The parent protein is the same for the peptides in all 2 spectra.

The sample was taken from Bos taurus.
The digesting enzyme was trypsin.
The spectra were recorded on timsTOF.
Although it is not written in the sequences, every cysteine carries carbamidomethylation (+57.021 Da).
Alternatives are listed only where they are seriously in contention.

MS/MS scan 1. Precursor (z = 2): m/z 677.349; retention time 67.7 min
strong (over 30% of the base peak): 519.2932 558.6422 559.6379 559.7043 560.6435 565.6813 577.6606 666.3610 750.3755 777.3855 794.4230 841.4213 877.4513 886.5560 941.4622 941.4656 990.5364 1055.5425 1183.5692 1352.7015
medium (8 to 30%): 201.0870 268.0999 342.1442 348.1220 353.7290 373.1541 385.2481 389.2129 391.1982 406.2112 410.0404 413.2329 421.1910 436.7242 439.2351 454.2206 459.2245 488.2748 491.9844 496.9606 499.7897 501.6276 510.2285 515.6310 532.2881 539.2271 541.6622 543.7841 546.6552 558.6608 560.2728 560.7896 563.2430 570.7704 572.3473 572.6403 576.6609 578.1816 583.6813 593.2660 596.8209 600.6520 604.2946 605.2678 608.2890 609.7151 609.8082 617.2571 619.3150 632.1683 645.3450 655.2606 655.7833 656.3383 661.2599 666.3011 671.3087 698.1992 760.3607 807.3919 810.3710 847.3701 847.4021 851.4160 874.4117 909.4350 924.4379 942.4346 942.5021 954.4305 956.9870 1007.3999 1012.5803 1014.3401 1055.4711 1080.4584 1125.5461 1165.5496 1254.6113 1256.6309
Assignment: VAELM(ox)QFLCVK (prob. 99%)
Annotation: {"406.2112": "y3", "413.2329": "b4", "519.2932": "y4", "560.2728": "b5", "645.3450": "precursor-CH4SO++", "666.3610": "y5", "671.3087": "b6-NH3", "777.3855": "y6-NH3", "794.4230": "y6", "877.4513": "y7-CH4SO", "924.4379": "y7-NH3", "941.4622": "y7", "990.5364": "y8-CH4SO", "1165.5496": "y9-H2O", "1183.5692": "y9", "1254.6113": "y10"}

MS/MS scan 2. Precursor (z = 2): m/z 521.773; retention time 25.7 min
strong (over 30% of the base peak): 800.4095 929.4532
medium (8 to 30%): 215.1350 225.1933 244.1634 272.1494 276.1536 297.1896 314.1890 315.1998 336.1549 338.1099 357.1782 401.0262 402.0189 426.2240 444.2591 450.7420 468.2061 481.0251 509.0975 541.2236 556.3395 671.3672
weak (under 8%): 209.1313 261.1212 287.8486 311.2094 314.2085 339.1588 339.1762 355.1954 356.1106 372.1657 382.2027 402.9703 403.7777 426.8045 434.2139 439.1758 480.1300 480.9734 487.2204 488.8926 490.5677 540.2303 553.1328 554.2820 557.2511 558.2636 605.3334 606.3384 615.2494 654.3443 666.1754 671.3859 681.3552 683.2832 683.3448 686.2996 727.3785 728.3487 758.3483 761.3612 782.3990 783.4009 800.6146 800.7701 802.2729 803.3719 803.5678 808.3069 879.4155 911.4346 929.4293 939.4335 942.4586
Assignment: LEEDLQAPK (prob. 99%)
Annotation: {"215.1350": "a2", "244.1634": "y2", "297.1896": "y3-H2O", "315.1998": "y3", "556.3395": "y5", "654.3443": "y6-NH3", "671.3672": "y6", "782.3990": "y7-H2O", "800.4095": "y7", "911.4346": "y8-H2O", "929.4532": "y8"}

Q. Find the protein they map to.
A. MAGE domain-containing protein (LOC508073, G3MYS0).

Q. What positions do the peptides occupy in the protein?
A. LEEDLQAPK (12-20), VAELMQFLCVK (124-134).

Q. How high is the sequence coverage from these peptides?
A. Coverage: 20 of 348 residues, 6%.